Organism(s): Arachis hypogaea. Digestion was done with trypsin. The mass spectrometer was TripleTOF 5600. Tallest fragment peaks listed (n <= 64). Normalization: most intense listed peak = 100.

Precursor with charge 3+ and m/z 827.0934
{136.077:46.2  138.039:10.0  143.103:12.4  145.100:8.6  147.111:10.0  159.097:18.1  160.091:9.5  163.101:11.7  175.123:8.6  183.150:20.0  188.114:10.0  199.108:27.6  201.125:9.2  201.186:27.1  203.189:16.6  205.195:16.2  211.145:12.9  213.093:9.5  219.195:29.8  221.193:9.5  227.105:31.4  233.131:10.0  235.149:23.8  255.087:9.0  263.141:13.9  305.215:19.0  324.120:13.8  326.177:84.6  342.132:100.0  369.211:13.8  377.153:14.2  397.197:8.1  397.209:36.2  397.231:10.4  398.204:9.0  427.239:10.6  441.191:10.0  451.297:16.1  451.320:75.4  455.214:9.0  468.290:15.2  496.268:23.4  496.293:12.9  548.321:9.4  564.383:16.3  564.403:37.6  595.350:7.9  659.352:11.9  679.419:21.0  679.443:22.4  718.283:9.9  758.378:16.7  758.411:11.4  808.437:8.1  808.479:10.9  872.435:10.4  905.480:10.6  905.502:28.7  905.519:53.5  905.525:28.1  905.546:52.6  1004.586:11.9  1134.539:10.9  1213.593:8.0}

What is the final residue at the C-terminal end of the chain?
K = lysine.

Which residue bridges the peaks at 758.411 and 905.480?
Measured gap 147.069 versus residue mass 147.068: a match to phenylalanine (F).

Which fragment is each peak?
internal PED 342.132 | y1 451.320 | immonium Y 136.077 | y2 564.403 | internal PLDA 397.209 | y5 905.525 | y3 679.419 | tag ion 305.215 | b2 263.141 | internal PED-H2O 324.120 | b6 659.352 | y6 1004.586 | b7 758.411 | y4 808.479 | b10 1134.539 | b8 905.480 | internal PEDI 455.214 | b11-H2O 1213.593

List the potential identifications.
{"VYPLDAVFDNPEDVPEDIK(+304.21)": "99%"}

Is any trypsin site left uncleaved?
No.